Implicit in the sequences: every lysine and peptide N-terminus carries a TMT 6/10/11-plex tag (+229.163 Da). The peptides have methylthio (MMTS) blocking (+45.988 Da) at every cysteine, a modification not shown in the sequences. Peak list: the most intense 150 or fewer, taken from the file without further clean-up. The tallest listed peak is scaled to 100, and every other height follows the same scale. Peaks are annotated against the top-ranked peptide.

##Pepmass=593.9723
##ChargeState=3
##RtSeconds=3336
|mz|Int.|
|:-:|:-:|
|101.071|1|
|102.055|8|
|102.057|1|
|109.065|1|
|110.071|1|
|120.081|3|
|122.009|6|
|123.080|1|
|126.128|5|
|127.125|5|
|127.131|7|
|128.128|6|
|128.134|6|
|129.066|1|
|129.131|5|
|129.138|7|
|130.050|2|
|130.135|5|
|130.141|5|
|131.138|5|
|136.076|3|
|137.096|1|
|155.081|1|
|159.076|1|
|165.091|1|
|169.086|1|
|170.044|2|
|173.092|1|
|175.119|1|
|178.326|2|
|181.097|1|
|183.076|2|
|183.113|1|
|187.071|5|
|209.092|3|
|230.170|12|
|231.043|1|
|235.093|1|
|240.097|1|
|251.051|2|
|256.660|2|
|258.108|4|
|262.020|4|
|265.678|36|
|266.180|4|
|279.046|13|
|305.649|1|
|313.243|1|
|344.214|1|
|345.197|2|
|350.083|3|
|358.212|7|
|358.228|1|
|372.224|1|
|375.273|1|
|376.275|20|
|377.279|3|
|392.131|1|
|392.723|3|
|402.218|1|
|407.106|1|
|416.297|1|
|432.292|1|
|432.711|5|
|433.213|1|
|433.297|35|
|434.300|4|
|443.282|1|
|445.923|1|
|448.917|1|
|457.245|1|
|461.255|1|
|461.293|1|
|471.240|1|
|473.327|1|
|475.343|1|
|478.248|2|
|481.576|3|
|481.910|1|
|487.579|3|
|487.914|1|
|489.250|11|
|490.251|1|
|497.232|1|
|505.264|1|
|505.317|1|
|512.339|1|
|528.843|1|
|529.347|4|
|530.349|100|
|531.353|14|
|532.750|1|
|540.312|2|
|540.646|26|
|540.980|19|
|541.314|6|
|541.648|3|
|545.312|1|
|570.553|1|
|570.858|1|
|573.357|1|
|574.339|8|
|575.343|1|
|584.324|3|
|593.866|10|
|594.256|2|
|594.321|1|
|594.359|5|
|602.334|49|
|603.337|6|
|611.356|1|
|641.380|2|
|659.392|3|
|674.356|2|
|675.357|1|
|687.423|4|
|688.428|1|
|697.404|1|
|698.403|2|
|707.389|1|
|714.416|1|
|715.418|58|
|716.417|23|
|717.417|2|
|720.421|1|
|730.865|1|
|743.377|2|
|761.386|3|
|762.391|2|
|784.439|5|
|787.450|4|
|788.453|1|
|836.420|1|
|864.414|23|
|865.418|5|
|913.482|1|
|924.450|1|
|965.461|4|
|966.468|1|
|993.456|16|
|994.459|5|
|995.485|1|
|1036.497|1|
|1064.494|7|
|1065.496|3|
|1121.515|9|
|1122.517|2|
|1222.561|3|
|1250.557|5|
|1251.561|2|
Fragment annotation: y1 +K (376.275), y2 +G (433.297), y3 +P (530.349), y3++ (265.678), y4 +E (659.392), y6 +AG (787.450), b1 +D (345.197), b2 +G (402.218), b3 +S (489.250), b4 +L (602.334), b5 +I (715.418), b6 +C (864.414), b7 +Q[+0.9840] (993.456), b8 +A (1064.494), b9 +G (1121.515), b10 +E (1250.557), y3-H2O (512.339), y4-H2O (641.380), y5-H2O (698.403), b3-H2O (471.240), b4-H2O (584.324), b5-H2O (697.404), a3 (461.255), a4 (574.339), a5 (687.423), a6 (836.420), a7 (965.461), a8 (1036.497), a10 (1222.561), AG-CO internal (101.071), AG internal (129.066), PG internal (155.081), GE-CO internal (159.076), GE internal (187.071), CQ[+0.9840]-CO internal (251.051), Q[+0.9840]AG internal (258.108), CQ[+0.9840] internal (279.046), CQ[+0.9840]A internal (350.083), ICQ[+0.9840] internal (392.131), CQ[+0.9840]AG internal (407.106), immonium E (102.055), tag ion (230.170), tag reporter (126.128), tag reporter (127.125), tag reporter (127.131), tag reporter (128.128), tag reporter (128.134), tag reporter (129.131), tag reporter (129.138), tag reporter (130.135), tag reporter (130.141), tag reporter (131.138), y3++ isotope (266.180), y1 isotope (377.279), y2 isotope (434.300), b3 isotope (490.251), y3 isotope (531.353), a4 isotope (575.343), b4 isotope (603.337), a5 isotope (688.428), b5 isotope (716.417), b5 2nd isotope (717.417), y6 isotope (788.453), b6 isotope (865.418), a7 isotope (966.468), b7 isotope (994.459), b8 isotope (1065.496), b9 isotope (1122.517), b10 isotope (1251.561)
Interpretation: DGSLICQ[+0.9840]AGEPGK (99%)
PTMs: deamidation on Q7; Molecular formula: C69[13C]8H128N16[15N]2O25S2; Bonds covered: 12 of 12; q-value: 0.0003; Taxon: Mus musculus; Precursor neutral mass: 1778.895 Da; Order taken from the database: none

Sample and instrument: The sample under study is from Mus musculus. Conditions of this sample: strain: C57BL/6J; material: quadriceps muscle; extract: TiO2 phosphopeptide enrichment (acetyl-lysine flow-through); sex: male; mixed groups: young, aged, aged + Corylin, pooled reference. Protease for the digest: trypsin. Note that the instrument was Orbitrap Fusion Lumos.